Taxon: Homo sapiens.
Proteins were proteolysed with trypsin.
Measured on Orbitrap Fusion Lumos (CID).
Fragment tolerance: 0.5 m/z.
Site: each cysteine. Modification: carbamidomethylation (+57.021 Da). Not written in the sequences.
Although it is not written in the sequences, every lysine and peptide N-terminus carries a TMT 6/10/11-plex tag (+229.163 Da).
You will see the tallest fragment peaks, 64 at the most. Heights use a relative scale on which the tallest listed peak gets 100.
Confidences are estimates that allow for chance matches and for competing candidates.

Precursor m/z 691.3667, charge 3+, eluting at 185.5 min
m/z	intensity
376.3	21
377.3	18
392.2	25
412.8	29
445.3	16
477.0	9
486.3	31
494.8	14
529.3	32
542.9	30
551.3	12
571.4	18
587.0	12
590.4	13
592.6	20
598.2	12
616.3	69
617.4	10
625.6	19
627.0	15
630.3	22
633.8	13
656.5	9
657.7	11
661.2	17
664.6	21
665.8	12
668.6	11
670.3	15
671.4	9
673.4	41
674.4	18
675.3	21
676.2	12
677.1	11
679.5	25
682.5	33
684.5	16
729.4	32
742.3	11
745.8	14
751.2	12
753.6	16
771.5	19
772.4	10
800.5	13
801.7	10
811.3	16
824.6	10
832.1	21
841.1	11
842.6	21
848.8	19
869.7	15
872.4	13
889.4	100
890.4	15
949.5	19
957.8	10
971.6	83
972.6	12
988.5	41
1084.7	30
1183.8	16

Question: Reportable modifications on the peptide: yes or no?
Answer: None to report.

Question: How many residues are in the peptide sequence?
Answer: A total of 16 residues.

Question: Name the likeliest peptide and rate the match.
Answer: VLELSAELVCLSHGCR
Estimated probability: 0.99

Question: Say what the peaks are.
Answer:
y(3)+ 392.2
y(7)++ 445.3
y(8)++ 494.8
y(4)+ 529.3
y(9)++ 551.3
b(3)+ 571.4
b(9)++ 592.6
y(5)+ 616.3
y(5)+ isotope 617.4
a(4)+ 656.5
b(4)+ 684.5
y(6)+ 729.4
b(5)-H2O+ 753.6
b(5)+ 771.5
b(5)+ isotope 772.4
b(6)-H2O+ 824.6
b(13)++ 841.1
b(6)+ 842.6
b(14)++ 869.7
y(7)-NH3+ or y(15)++ 872.4
y(7)+ 889.4
y(7)+ isotope 890.4
b(15)++ 949.5
b(7)+ 971.6
b(7)+ isotope 972.6
y(8)+ 988.5
b(8)+ 1084.7
b(9)+ 1183.8